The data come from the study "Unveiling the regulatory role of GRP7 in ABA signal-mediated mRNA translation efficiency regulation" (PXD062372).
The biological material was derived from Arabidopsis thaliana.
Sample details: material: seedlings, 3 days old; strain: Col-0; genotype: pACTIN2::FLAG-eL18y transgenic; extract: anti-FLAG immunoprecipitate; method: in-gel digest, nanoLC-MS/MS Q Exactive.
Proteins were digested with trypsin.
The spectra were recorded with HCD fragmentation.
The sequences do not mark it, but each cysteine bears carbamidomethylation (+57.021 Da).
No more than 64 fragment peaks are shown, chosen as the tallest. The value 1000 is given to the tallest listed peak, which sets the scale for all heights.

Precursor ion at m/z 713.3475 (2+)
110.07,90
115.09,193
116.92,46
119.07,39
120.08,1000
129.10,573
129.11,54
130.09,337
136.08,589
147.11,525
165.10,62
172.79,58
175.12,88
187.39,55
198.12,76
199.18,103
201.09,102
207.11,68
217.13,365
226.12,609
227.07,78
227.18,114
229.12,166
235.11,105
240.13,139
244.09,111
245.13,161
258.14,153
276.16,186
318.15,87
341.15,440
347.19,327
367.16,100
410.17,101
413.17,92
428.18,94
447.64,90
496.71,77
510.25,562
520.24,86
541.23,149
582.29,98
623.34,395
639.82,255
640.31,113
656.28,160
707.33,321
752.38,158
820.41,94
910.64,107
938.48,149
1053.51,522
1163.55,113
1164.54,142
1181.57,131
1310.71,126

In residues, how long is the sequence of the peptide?
Its length is 12 residues.

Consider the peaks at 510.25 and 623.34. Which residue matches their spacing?
A difference of 113.09 is observed; it matches leucine or isoleucine (L/I), residue mass 113.08.

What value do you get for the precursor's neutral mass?
Using (m/z − 1.00728) × 2, the mass is 1424.680 Da.

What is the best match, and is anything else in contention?
FPQDSVELYAEK
Confidence in the match: confident, 99%

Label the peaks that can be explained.
120.08 -> immonium F; 129.10 -> y1-H2O; 130.09 -> y1-NH3; 136.08 -> immonium Y; 147.11 -> y1; 198.12 -> internal-PQ-CO; 201.09 -> internal-AE; 207.11 -> internal-YA-CO; 217.13 -> a2; 226.12 -> internal-PQ; 229.12 -> internal-VE; 235.11 -> internal-YA; 244.09 -> internal-QD; 245.13 -> b2; 258.14 -> y2-H2O; 276.16 -> y2; 341.15 -> internal-PQD; 347.19 -> y3; 428.18 -> internal-PQDS; 510.25 -> y4; 582.29 -> y10-H2O++; 623.34 -> y5; 639.82 -> y11++; 752.38 -> y6; 938.48 -> y8; 1053.51 -> y9; 1163.55 -> y10-H2O; 1164.54 -> y10-NH3; 1181.57 -> y10

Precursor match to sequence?
By calculation the m/z is 713.3485, which means an error of -1.3 ppm.

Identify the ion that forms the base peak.
Identity of m/z 120.08: immonium F - the immonium ion of phenylalanine.